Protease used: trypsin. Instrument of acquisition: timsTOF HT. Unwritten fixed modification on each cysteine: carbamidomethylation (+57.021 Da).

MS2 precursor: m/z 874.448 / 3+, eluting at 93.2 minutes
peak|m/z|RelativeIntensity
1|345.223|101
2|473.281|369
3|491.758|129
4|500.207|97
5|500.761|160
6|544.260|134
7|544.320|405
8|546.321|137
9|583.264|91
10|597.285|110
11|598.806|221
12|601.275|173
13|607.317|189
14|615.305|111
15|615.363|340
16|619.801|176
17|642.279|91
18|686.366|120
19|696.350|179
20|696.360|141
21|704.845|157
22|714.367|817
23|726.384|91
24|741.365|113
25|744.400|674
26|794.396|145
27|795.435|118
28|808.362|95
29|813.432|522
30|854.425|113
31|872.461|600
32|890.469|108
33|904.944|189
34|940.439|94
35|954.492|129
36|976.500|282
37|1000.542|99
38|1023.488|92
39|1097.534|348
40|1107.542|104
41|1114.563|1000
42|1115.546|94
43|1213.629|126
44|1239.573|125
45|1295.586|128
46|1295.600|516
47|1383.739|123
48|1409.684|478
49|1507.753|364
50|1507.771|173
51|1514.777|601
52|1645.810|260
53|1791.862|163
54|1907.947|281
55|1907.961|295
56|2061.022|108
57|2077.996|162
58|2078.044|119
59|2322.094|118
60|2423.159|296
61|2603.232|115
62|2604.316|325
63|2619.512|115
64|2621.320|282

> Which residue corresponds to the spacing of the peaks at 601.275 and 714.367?
Delta = 113.092; match: leucine or isoleucine (L/I) (residue mass 113.084).

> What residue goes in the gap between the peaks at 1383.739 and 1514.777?
For a gap of 131.038, the match is methionine (M), with residue mass 131.040.

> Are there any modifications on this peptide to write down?
Yes, this peptide carries deamidation on N5.

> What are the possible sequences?
#1 VVTEN(deam)GIVYMMGLVNQQEAAQAVR	95%

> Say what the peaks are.
  345.223 y3
  473.281 y4
  491.758 y9-H2O++
  500.207 int. NQQE
  500.761 y9++
  544.260 b5
  544.320 y5
  583.264 b6-H2O
  598.806 y11-NH3++
  601.275 b6
  607.317 y11++
  615.363 y6
  696.360 b7-H2O
  714.367 b7
  726.384 y7-H2O
  744.400 y7
  795.435 b8-H2O
  813.432 b8
  872.461 y8
  904.944 y16++
  976.500 b9
  1097.534 y10-NH3
  1107.542 b10
  1114.563 y10
  1213.629 y11
  1295.600 b12
  1383.739 y13
  1507.753 b14
  1514.777 y14
  1645.810 y15
  1791.862 y16-NH3
  1907.947 y17
  2061.022 y19-NH3
  2077.996 b19
  2078.044 y19
  2322.094 y21
  2423.159 y22
  2621.320 parent

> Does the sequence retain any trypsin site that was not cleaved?
Missed sites: 0.

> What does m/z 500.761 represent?
You are looking at y9++ at m/z 500.761, which corresponds to the last 9 residues (QQEAAQAVR), charge 2+.